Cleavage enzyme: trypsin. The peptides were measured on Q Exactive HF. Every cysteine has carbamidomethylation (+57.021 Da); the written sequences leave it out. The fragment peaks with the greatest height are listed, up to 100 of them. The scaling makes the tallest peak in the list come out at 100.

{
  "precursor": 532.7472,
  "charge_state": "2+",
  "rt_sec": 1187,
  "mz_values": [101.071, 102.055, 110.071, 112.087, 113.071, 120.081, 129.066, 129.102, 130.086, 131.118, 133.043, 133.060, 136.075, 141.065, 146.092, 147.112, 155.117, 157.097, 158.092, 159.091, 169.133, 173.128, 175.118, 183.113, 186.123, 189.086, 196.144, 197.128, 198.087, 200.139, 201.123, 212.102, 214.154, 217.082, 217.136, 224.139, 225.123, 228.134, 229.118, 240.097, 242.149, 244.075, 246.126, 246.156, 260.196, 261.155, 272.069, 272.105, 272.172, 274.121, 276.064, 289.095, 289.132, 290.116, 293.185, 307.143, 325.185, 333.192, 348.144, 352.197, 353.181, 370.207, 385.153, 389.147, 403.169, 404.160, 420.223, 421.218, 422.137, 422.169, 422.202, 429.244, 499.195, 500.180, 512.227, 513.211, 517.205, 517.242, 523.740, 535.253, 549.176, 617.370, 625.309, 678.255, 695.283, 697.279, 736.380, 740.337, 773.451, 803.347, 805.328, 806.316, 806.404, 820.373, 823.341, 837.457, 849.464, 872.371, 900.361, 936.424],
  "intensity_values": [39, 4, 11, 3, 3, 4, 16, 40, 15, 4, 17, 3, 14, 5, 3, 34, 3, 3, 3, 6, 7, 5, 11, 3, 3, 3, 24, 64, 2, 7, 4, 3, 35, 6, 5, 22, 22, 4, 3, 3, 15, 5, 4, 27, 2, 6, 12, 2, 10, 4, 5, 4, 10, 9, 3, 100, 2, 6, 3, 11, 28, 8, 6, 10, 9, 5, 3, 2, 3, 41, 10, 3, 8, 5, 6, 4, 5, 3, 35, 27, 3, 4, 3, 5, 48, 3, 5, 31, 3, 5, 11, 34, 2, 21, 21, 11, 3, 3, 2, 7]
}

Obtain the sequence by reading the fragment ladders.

Neutral precursor mass: 1063.480 Da, from m/z 532.7472 at charge 2+.

y ladder (C-terminus first), start = water + proton (19.018):
y1 147.112: +128.094 = K
y2 307.143: +160.031 = C(+57.02)
y3 422.169: +115.026 = D
y4 535.253: +113.084 = L/I
y5 695.283: +160.030 = C(+57.02)
y6 823.341: +128.058 = Q
y7 936.424: +113.083 = L/I
The whole peptide (MH+) lies 128.06 above the last y ion, matching Q

b series, reading in from the N-terminus, initial value a proton (1.007):
b2 242.149: +241.142 = a gap that could be L/I + Q
b3 370.207: +128.058 = Q

The spectrum is assigned to QLQCLDCK, calculated mass 1063.479 Da. The steps do not tell L from I, so the letters chosen there are not shown by the ladders.

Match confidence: secure, 99%
Explained peaks:
* 101.071 = a_1
* 129.102 = y_1-H2O
* 130.086 = y_1-NH3
* 133.043 = imm(C(cam))
* 147.112 = y_1
* 201.123 = internal LD-CO
* 214.154 = a_2
* 224.139 = b_2-H2O
* 225.123 = b_2-NH3
* 229.118 = internal LD
* 242.149 = b_2
* 246.126 = internal CL-CO
* 274.121 = internal CL
* 276.064 = internal DC
* 289.095 = internal QC
* 289.132 = y_2-H2O
* 290.116 = y_2-NH3
* 307.143 = y_2
* 348.144 = y_5++
* 352.197 = b_3-H2O
* 353.181 = b_3-NH3
* 370.207 = b_3
* 389.147 = internal CLD
* 403.169 = y_6-H2O++
* 404.160 = y_3-H2O
* 422.169 = y_3
* 512.227 = b_4-H2O
* 513.211 = b_4-NH3
* 517.205 = internal QCLD
* 517.242 = y_4-H2O
* 523.740 = precursor-H2O++
* 535.253 = y_4
* 549.176 = internal CLDC
* 625.309 = b_5-H2O
* 678.255 = y_5-NH3
* 695.283 = y_5
* 740.337 = b_6-H2O
* 805.328 = y_6-H2O
* 806.316 = y_6-NH3
* 823.341 = y_6
* 900.361 = b_7-H2O
* 936.424 = y_7